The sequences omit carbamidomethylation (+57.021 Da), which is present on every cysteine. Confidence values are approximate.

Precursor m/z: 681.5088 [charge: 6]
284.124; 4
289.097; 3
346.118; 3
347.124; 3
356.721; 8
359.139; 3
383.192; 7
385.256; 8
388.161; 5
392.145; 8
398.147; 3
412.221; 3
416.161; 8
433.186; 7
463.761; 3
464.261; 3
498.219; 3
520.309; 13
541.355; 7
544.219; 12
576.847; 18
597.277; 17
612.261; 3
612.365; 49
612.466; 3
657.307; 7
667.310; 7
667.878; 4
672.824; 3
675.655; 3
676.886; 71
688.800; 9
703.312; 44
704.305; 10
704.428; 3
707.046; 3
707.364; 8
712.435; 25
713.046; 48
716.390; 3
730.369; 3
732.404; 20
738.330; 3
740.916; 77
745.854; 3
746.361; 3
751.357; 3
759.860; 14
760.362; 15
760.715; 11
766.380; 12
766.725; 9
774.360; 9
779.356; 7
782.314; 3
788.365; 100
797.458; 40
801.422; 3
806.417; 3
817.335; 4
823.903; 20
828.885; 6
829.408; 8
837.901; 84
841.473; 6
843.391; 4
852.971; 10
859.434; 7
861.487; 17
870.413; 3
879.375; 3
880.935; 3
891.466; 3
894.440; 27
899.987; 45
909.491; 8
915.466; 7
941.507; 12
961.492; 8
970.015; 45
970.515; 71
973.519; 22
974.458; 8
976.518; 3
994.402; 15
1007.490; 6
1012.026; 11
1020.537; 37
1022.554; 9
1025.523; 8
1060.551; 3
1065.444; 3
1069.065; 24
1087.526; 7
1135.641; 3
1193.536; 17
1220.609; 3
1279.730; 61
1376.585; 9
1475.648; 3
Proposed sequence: KAPDAGGCLHADPDLGVLCPTGCQLQEALLQQERPIR (confident, 99%)
Modifications: only the fixed ones | Molecular formula: C172H283N53O56S3 | Calculated monoisotopic mass: 4083.0088 Da | Cleavages seen: 22 of 36 | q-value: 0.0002 | Species: Homo sapiens | Measured neutral mass: 4083.009 Da | Order taken from the database: K1-D4, A5-L9, H10-D12, P13-D14, Q31-E33, P35-R37
Ions assigned: 385.256 is y3, 541.355 is y4, 463.761 is y7^2+, 520.309 is y8^2+, 576.847 is y9^2+, 612.365 is y10^2+, 676.886 is y11^2+, 740.916 is y12^2+, 797.458 is y13^2+, 861.487 is y14^2+, 941.507 is y15^2+, 970.015 is y16^2+, 1020.537 is y17^2+, 1069.065 is y18^2+, 713.046 is y18^3+, 412.221 is b4, 870.413 is b9, 1193.536 is b12, 597.277 is b12^2+, 703.312 is b14^2+, 759.860 is b15^2+, 788.365 is b16^2+, 837.901 is b17^2+, 894.440 is b18^2+, 974.458 is b19^2+, 909.491 is y7-NH3, 667.878 is y11-H2O^2+, 732.404 is y12-NH3^2+, 852.971 is y14-NH3^2+, 961.492 is y16-NH3^2+, 1012.026 is y17-NH3^2+, 1060.551 is y18-NH3^2+, 779.356 is b16-H2O^2+, 284.124 is int APD, 289.097 is int CQ, 346.118 is int GCQ, 359.139 is int CPT, 383.192 is int PDLG, 416.161 is int CPTG, 544.219 is int PTGCQ, 657.307 is int PTGCQL, 760.362 is b15^2+ iso1
Apparently also in the isolation window: VFDEFKPLVEEPQNLIK (3+, m/z 682.37): 712.435 is y6, 766.380 is b6, 841.473 is y7, 970.515 is y8, 976.518 is b8, 1279.730 is y11

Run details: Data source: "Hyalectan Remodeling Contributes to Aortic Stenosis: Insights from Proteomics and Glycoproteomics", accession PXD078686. Organism(s): Homo sapiens. Sample conditions: material: aortic valve leaflet; extract: 4 M guanidine hydrochloride extract (core matrisome), deglycosylated. Proteins were subjected to digestion with trypsin. Instrument: Q Exactive HF, HCD.